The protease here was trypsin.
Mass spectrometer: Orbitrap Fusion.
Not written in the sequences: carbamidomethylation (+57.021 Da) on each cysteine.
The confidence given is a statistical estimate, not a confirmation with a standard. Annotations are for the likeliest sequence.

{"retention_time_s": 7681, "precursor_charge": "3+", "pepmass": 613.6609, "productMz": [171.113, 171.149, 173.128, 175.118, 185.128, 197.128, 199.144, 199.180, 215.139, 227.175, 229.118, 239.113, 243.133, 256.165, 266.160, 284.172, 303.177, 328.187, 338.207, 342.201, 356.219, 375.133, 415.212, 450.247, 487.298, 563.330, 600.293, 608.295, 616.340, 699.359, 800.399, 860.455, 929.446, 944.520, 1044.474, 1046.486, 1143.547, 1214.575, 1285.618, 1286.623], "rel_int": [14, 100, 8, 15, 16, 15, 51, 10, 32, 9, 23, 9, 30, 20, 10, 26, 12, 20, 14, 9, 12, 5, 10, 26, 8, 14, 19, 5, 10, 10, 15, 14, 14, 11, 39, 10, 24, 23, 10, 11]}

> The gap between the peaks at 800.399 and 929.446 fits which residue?
The distance between the peaks is 129.047, which fits the residue mass of glutamate (E), 129.043.

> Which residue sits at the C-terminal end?
Lysine (K)

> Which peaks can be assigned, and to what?
171.113 [internal AV], 171.149 [a2], 185.128 [internal LA], 199.144 [b2], 199.180 [internal IL-CO], 215.139 [internal EI-CO], 227.175 [internal IL], 229.118 [internal VE], 243.133 [internal EI], 256.165 [internal LAA], 266.160 [y2-H2O], 284.172 [y2], 328.187 [b3], 338.207 [internal EIL-H2O], 342.201 [internal VEI], 356.219 [internal EIL], 415.212 [y3], 600.293 [y5], 699.359 [y6], 800.399 [y7], 929.446 [y8], 1044.474 [y9], 1143.547 [y10], 1214.575 [y11], 1285.618 [y12], 1286.623 [y12 M+1]

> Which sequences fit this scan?
VVEILAAVDETVNAMHK, 99%

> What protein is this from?
Iron-sulfur cluster assembly transcription factor IscR, putative (SPO2025, Q5LRU9, Ruegeria pomeroyi), residues 76 to 92.

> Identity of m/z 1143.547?
Ion y10 is the peak at m/z 1143.547: the last 10 residues (VDETVNAMHK), charge 1+.

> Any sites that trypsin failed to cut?
The peptide contains none.

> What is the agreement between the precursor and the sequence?
The theoretical value, m/z 613.6609, yields a relative error of 0.0 ppm.